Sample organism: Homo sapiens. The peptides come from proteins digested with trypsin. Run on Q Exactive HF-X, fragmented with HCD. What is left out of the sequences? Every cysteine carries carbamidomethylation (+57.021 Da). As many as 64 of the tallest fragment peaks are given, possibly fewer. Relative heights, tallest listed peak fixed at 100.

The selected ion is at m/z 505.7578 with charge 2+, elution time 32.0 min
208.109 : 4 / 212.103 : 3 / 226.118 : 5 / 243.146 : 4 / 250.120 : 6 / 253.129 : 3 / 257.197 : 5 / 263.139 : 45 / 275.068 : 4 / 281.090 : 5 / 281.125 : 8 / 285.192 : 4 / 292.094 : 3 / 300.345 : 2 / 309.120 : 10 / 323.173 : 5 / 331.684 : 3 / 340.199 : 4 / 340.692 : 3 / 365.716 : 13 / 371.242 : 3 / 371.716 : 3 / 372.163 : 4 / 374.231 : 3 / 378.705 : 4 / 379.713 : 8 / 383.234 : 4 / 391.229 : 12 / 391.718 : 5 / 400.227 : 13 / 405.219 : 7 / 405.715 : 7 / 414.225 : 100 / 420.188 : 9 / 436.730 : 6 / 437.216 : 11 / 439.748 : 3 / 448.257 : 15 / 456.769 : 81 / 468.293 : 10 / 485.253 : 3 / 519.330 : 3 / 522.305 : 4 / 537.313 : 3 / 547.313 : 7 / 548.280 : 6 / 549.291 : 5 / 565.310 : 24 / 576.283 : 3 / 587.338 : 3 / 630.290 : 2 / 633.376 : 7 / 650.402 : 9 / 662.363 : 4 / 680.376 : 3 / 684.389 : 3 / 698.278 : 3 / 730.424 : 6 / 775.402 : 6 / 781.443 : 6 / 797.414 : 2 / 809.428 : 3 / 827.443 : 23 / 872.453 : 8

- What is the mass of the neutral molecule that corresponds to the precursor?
  1009.501 Da, which is the difference m/z − 1.00728 multiplied by 2.

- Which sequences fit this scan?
  IS[+79.9663]PNKKPF, very strong

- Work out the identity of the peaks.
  {"263.139": "y2", "281.090": "b2", "340.199": "PNK internal", "365.716": "y6^2", "371.242": "NKK internal", "374.231": "b7-98^2", "400.227": "y7-98^2", "456.769": "parent-98^2", "468.293": "PNKK internal", "519.330": "y4", "522.305": "b5-98", "633.376": "y5", "650.402": "b6-98", "730.424": "y6"}